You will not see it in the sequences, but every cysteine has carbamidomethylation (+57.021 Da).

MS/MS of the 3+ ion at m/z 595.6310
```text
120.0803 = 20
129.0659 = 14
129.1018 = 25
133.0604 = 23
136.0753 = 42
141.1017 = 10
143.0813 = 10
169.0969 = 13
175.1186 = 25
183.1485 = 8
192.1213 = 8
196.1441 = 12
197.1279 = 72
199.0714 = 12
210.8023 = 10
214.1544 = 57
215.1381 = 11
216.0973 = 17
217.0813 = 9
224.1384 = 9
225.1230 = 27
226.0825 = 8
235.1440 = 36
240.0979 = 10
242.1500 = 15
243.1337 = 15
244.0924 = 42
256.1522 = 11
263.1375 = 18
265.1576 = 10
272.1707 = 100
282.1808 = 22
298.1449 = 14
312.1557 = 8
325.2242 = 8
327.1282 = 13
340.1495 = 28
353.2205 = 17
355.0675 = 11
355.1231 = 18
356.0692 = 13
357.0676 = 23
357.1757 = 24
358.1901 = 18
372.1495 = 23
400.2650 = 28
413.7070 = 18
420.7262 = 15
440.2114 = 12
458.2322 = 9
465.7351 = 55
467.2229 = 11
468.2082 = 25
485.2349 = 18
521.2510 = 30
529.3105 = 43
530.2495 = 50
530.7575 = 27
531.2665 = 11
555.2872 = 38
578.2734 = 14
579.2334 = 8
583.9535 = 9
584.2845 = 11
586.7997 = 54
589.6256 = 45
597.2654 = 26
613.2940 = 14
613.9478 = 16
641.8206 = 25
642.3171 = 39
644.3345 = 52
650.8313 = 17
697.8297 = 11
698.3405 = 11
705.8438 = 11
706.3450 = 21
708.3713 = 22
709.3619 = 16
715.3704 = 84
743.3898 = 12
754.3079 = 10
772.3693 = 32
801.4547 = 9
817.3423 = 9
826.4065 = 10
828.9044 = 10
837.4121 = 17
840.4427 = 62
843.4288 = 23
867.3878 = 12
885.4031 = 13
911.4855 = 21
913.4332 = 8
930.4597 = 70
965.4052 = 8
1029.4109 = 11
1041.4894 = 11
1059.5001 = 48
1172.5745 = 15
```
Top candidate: QLDQQIESQADEKPR - 0.99
Calculated monoisotopic mass: 1783.8701 Da; Intensity explained: 61%; Bond coverage: 14 of 14; Order taken from the database: none
Annotated peaks: 175.1186 is y(1), 192.1213 is y(3)-17^2, 199.0714 is ES-18 internal, 214.1544 is a(2), 215.1381 is IE-28 internal, 216.0973 is SQ internal, 217.0813 is ES internal, 224.1384 is b(2)-18, 225.1230 is b(2)-17, 242.1500 is b(2), 243.1337 is IE internal, 244.0924 is DQ internal, 256.1522 is y(4)-18^2, 265.1576 is y(4)^2, 272.1707 is y(2), 340.1495 is b(3)-17, 357.1757 is b(3), 358.1901 is y(6)^2, 372.1495 is DQQ internal, 400.2650 is y(3), 413.7070 is y(7)-17^2, 465.7351 is y(8)^2, 467.2229 is b(4)-18, 468.2082 is b(4)-17, 485.2349 is b(4), 521.2510 is y(9)-18^2, 529.3105 is y(4), 530.2495 is y(9)^2, 586.7997 is y(10)^2, 589.6256 is precursor-18^3, 613.2940 is b(5), 641.8206 is y(11)-18^2, 642.3171 is y(11)-17^2, 644.3345 is y(5), 650.8313 is y(11)^2, 698.3405 is y(6)-17, 705.8438 is y(12)-18^2, 706.3450 is y(12)-17^2, 708.3713 is b(6)-18, 715.3704 is y(6), 772.3693 is y(13)^2, 826.4065 is y(7)-17, 828.9044 is y(14)^2, 837.4121 is b(7)-18, 843.4288 is y(7), 913.4332 is y(8)-17, 930.4597 is y(8), 1041.4894 is y(9)-18, 1059.5001 is y(9), 1172.5745 is y(10)

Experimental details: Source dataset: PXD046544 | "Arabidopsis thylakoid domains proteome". In terms of species, the sample is from Arabidopsis thaliana. Thylakoids from rosettes solubilised with digitonin, fractions pelleted by differential centrifugation; short SDS-PAGE, in-gel trypsin digestion; C18 nanoLC 60 min gradient, Q Exactive HF data-dependent MS/MS, iRT peptides spiked. The sample was digested using trypsin. Precursor fragmentation: HCD.